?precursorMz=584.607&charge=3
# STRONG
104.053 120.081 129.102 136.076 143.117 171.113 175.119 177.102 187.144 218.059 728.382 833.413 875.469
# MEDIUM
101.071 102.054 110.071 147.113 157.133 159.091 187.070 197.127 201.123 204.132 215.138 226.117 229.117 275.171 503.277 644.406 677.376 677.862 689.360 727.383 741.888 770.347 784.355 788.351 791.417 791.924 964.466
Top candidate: GC[+57.0215]VGELTAMGSWEVAGK (confidence 99%)
Mods: carbamidomethylation on C2
Molecular formula: C74H118N20O25S2
Calculated mass: 1750.8018 Da
Matched intensity: 39%
Observed mass: 1750.799 Da
Fragment matches:
imm(E)	102.054
imm(M)	104.053
y(1)-H2O	129.102
y(1)	147.113
imm(W)	159.091
y(2)	204.132
b(2)	218.059
y(3)	275.171
y(5)	503.277
y(6)	689.360
b(8)-H2O	770.347
b(8)	788.351
y(8)	833.413
y(9)	964.466

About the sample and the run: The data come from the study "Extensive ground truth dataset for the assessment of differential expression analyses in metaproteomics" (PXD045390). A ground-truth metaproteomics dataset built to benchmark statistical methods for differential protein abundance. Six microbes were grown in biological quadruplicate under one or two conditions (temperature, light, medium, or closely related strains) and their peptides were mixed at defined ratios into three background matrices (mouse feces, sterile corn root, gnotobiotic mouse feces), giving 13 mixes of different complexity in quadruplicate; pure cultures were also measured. Peptides were generated by digestion with trypsin. The spectra come from Orbitrap Exploris 480, and fragmentation was by HCD.